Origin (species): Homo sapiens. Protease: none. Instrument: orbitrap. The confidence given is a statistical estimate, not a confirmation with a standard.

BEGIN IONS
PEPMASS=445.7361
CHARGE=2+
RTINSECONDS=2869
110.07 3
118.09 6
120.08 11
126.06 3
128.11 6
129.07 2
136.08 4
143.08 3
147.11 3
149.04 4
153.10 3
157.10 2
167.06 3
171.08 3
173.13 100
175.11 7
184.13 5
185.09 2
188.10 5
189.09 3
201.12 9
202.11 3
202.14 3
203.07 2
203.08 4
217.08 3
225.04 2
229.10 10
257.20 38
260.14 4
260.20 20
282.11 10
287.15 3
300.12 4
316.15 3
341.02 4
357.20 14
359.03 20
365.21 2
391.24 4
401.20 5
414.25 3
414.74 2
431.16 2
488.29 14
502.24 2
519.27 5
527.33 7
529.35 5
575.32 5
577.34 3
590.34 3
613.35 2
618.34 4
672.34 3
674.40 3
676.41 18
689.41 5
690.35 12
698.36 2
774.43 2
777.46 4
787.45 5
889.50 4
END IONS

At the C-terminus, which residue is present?
Leucine or isoleucine, L/I.

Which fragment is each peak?
260.20 y2; 391.24 y3; 488.29 y4; 575.32 y5; 690.35 y6; 201.12 b2; 316.15 b3; 672.34 y6-H2O; 173.13 a2; 282.11 DSP-H2O internal; 300.12 DSP internal; 357.20 PMK internal; 431.16 DSPM internal

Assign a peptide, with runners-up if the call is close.
SIDSPMKL, very high
Looks chimeric with: NTFRVVGV/2 at m/z 446.26, with 118.09 y1; 175.11 y2; 519.27 b4; 529.35 y5; 618.34 b5; 676.41 y6; 774.43 b7; 777.46 y7